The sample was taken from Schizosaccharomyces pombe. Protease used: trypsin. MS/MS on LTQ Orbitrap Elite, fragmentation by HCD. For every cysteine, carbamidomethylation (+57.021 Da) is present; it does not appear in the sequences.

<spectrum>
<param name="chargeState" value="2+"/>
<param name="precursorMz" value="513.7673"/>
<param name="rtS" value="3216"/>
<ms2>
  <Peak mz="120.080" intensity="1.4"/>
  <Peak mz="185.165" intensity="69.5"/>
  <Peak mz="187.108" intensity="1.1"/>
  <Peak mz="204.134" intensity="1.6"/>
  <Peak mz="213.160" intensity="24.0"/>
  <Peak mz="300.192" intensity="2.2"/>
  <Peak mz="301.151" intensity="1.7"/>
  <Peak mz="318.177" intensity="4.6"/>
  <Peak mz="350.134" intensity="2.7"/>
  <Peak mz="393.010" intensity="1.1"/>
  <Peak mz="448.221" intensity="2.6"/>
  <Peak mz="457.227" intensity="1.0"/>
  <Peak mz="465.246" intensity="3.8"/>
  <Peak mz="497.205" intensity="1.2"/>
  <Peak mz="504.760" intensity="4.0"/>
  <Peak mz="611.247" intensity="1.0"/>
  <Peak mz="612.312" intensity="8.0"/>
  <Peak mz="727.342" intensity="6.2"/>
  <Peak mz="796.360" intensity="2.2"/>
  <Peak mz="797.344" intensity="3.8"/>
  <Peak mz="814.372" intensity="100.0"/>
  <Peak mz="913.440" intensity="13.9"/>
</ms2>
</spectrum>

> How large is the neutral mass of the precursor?
1025.520 Da, found by subtracting 1.00728 from the m/z and multiplying the difference by 2.

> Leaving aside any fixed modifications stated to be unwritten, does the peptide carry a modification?
No, there is none to report.

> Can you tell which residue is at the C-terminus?
Lysine [K].

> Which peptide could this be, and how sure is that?
LVSDFFNGK - 99%

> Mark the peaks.
814.37 [y7], 185.17 [a2], 213.16 [b2], 913.44 [y8], 612.31 [y5], 727.34 [y6], 318.18 [y3], 504.76 [precursor-H2O 2+], 465.25 [y4], 797.34 [y7-NH3], 350.13 [SDF internal], 448.22 [y4-NH3], 796.36 [y7-H2O], 300.19 [b3], 301.15 [y3-NH3], 204.13 [y2], 120.08 [F immonium], 497.21 [SDFF internal], 187.11 [y2-NH3], 457.23 [y8 2+]

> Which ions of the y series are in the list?
y2, y3, y4, y5, y6, y7 and y8.

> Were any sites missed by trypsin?
No.

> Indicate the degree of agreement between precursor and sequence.
The calculated m/z comes out at 513.7664, for an error of +1.8 ppm.

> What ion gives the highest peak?
For m/z 814.372, the assignment is y7: the last 7 residues (SDFFNGK), charge 1+.